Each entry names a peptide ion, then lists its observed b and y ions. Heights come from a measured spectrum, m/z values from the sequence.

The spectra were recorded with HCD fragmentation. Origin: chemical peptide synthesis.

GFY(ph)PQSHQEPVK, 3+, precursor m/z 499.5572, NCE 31
[
* 147.113,29% (y1)
* 205.097,24% (b2)
* 246.181,3% (y2)
* 343.234,23% (y3)
* 369.201,5% (y6^2+)
* 412.717,5% (y7^2+)
* 448.127,41% (b3)
* 472.277,4% (y4)
* 476.746,6% (y8^2+)
* 513.197,3% (b8^2+)
* 525.272,100% (y9^2+)
* 577.719,11% (b9^2+)
* 600.335,9% (y5)
* 626.245,2% (b10^2+)
* 646.787,58% (y10^2+)
* 737.394,12% (y6)
* 824.426,30% (y7)
* 952.485,8% (y8)
* 1154.430,4% (b9)
]

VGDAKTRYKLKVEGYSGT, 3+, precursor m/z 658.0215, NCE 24
[
* 120.066,50% (y1)
* 177.087,50% (y2)
* 854.973,100% (b15^2+)
* 898.489,75% (b16^2+)
* 926.999,75% (b17^2+)
* 936.994,50% (y17^2+)
]

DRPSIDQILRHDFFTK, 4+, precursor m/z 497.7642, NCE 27
[
* 147.113,14% (y1)
* 248.160,10% (y2)
* 272.135,17% (b2)
* 285.156,3% (b5^2+)
* 342.669,24% (b6^2+)
* 355.194,3% (y8^3+)
* 392.889,6% (y9^3+)
* 395.229,11% (y3)
* 397.695,3% (y6^2+)
* 406.698,10% (b7^2+)
* 435.575,14% (y10^3+)
* 444.577,5% (b11^3+)
* 456.220,98% (b4)
* 463.241,2% (b8^2+)
* 473.917,33% (y11^3+)
* 475.746,6% (y7^2+)
* 482.920,11% (b12^3+)
* 531.943,5% (b13^3+)
* 532.288,100% (y8^2+)
* 542.297,17% (y4)
* 569.304,51% (b5)
* 572.974,5% (y14^3+)
* 580.965,3% (b14^3+)
* 588.830,95% (y9^2+)
* 597.833,6% (b10^2+)
* 614.648,6% (b15^3+)
* 652.859,63% (y10^2+)
* 657.324,8% (y5)
* 666.363,5% (b11^2+)
* 684.331,48% (b6)
* 710.373,97% (y11^2+)
* 723.876,3% (b12^2+)
* 794.383,5% (y6)
* 797.410,3% (b13^2+)
* 810.431,2% (y13^2+)
* 812.390,30% (b7)
* 925.474,3% (b8)
]

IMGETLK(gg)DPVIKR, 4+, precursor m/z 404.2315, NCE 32
[
* 175.119,23% (y1)
* 245.132,8% (b2)
* 302.153,4% (b3)
* 303.214,15% (y2)
* 306.713,65% (y5^2+)
* 364.227,4% (y6^2+)
* 416.298,57% (y3)
* 485.296,21% (y7^2+)
* 515.366,21% (y4)
* 532.244,3% (b5)
* 541.838,12% (y8^2+)
* 592.362,19% (y9^2+)
* 612.419,100% (y5)
* 656.883,9% (y10^2+)
* 685.394,15% (y11^2+)
* 727.446,35% (y6)
* 969.584,14% (y7)
* 1082.668,2% (y8)
]

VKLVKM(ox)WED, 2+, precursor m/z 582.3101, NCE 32
[
* 134.045,7% (y1)
* 228.171,76% (b2)
* 263.087,7% (y2)
* 341.255,61% (b3)
* 440.323,11% (b4)
* 449.167,6% (y3)
* 451.270,5% (b7^2+)
* 515.791,11% (b8^2+)
* 532.776,39% (y8^2+)
* 596.202,25% (y4)
* 724.297,58% (y5)
* 823.365,46% (y6)
* 901.533,6% (b7)
* 936.450,100% (y7)
* 1064.544,6% (y8)
]

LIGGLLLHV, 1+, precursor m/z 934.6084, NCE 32
[
* 227.175,11% (b2)
* 255.145,100% (y2)
* 341.218,48% (b4)
* 368.229,32% (y3)
* 454.302,87% (b5)
* 481.313,11% (y4)
* 567.386,63% (b6)
* 680.471,20% (b7)
* 708.440,25% (y7)
* 817.529,32% (b8)
]

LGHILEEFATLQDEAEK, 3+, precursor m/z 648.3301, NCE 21
[
* 147.113,9% (y1)
* 276.155,4% (y2)
* 308.172,2% (b3)
* 347.193,6% (y3)
* 360.164,9% (y6^2+)
* 396.716,3% (b7^2+)
* 416.706,23% (y7^2+)
* 421.256,3% (b4)
* 467.230,31% (y8^2+)
* 470.250,23% (b8^2+)
* 476.235,6% (y4)
* 502.748,14% (y9^2+)
* 505.769,30% (b9^2+)
* 534.340,2% (b5)
* 556.293,35% (b10^2+)
* 576.283,4% (y10^2+)
* 591.262,34% (y5)
* 612.835,7% (b11^2+)
* 663.382,5% (b6)
* 676.864,8% (b12^2+)
* 705.325,2% (y12^2+)
* 719.321,100% (y6)
* 734.378,4% (b13^2+)
* 792.425,23% (b7)
* 798.899,4% (b14^2+)
* 832.405,39% (y7)
* 834.417,5% (b15^2+)
* 898.939,5% (b16^2+)
* 915.449,1% (y16^2+)
* 933.452,60% (y8)
* 939.493,23% (b8)
* 1004.490,18% (y9)
* 1010.531,28% (b9)
* 1111.578,15% (b10)
* 1224.662,2% (b11)
]

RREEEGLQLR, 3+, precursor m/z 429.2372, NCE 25
[
* 157.108,8% (b2^2+)
* 175.119,44% (y1)
* 208.634,3% (y3^2+)
* 221.630,24% (b3^2+)
* 265.176,3% (y4^2+)
* 286.151,38% (b4^2+)
* 288.203,16% (y2)
* 293.687,1% (y5^2+)
* 350.672,42% (b5^2+)
* 379.183,7% (b6^2+)
* 416.262,48% (y3)
* 435.725,27% (b7^2+)
* 442.252,5% (b3)
* 499.754,100% (b8^2+)
* 529.346,10% (y4)
* 556.296,48% (b9^2+)
* 565.302,30% (y9^2+)
* 586.367,51% (y5)
* 715.410,24% (y6)
* 844.452,10% (y7)
* 973.495,3% (y8)
* 998.501,2% (b8)
]

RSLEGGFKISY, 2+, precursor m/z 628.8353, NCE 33
[
* 182.081,26% (y1)
* 269.113,37% (y2)
* 357.224,2% (b3)
* 382.197,3% (y3)
* 438.240,5% (b8^2+)
* 486.267,26% (b4)
* 494.782,66% (b9^2+)
* 510.292,3% (y4)
* 538.298,28% (b10^2+)
* 543.289,3% (b5)
* 600.310,19% (b6)
* 747.378,100% (b7)
* 875.473,63% (b8)
* 988.557,8% (b9)
]

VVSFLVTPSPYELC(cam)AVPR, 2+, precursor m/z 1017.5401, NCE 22
[
* 199.144,2% (b2)
* 272.172,19% (y2)
* 286.176,2% (b3)
* 371.240,2% (y3)
* 433.245,5% (b4)
* 442.277,2% (y4)
* 546.329,35% (b5)
* 644.821,3% (y11^2+)
* 645.397,24% (b6)
* 695.345,5% (y12^2+)
* 715.392,2% (y6)
* 746.445,22% (b7)
* 801.421,2% (y14^2+)
* 874.956,2% (y15^2+)
* 918.472,2% (y16^2+)
* 930.529,1% (b9)
* 1104.551,6% (y9)
* 1191.583,4% (y10)
* 1288.635,100% (y11)
* 1389.683,55% (y12)
* 1488.752,20% (y13)
* 1601.836,4% (y14)
* 1762.908,2% (b16)
]